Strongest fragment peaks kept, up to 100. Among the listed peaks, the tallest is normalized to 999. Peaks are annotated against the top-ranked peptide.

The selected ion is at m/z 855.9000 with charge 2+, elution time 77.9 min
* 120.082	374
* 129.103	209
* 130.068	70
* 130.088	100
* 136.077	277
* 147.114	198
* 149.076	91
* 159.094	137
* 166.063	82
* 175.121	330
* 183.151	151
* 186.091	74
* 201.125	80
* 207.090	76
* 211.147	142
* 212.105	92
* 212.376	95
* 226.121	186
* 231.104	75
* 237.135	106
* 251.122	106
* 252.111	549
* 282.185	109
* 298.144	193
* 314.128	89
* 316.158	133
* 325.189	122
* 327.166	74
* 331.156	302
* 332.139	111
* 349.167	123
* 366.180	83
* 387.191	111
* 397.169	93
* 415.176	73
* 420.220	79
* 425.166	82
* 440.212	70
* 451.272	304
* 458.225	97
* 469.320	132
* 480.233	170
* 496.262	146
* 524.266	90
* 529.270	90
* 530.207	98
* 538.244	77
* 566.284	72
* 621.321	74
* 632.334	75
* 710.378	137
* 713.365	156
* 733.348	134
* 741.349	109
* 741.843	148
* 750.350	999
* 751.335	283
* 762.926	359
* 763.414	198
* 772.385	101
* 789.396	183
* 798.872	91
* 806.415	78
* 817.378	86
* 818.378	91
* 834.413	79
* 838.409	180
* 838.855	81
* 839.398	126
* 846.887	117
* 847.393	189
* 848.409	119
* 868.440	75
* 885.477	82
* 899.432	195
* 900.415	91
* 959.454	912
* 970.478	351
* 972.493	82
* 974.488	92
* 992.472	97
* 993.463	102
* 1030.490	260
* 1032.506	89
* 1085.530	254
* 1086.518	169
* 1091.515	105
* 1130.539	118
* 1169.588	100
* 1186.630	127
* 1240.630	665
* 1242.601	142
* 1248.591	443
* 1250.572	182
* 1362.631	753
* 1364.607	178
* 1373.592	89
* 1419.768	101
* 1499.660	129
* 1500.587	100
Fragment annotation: 120.082 Imm-F, 136.077 Imm-Y, 159.094 Imm-W, 175.121 y1, 212.105 b2, 331.156 b3-H2O, 332.139 b3-NH3, 349.167 b3, 415.176 HNY internal, 451.272 y3, 530.207 HNYD internal, 566.284 y4, 713.365 y5, 741.349 y11-H2O(2+), 741.843 y11-NH3(2+), 750.350 y11(2+), 798.872 y12(2+), 846.887 parent-H2O(2+), 847.393 parent-NH3(2+), 899.432 y6, 970.478 y7, 1085.530 y8, 1248.591 y9, 1362.631 y10, 1499.660 y11
Best candidate: NPHNYDAWFDYLR (99%)
Mods: none
Elemental formula: C80H103N21O22
Precursor error: +15.7 ppm
Share of listed intensity explained: 37%
Bond coverage: 11 of 12
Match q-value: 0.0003
Protein match: Crooked neck-like protein 1 (CRNKL1, Q9BZJ0)
Species: Homo sapiens
Neutral mass: 1709.785 Da
Peptide ends: one end was not made by the enzyme
Order not fixed by the main ion series: Y11-L12

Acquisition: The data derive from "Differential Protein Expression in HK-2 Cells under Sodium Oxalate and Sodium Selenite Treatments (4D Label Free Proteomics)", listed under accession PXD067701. Organism(s): Homo sapiens. Conditions of this sample: strain: HK-2; material: cells. Digestion was done with trypsin. Instrument: Q Exactive; fragmentation: HCD.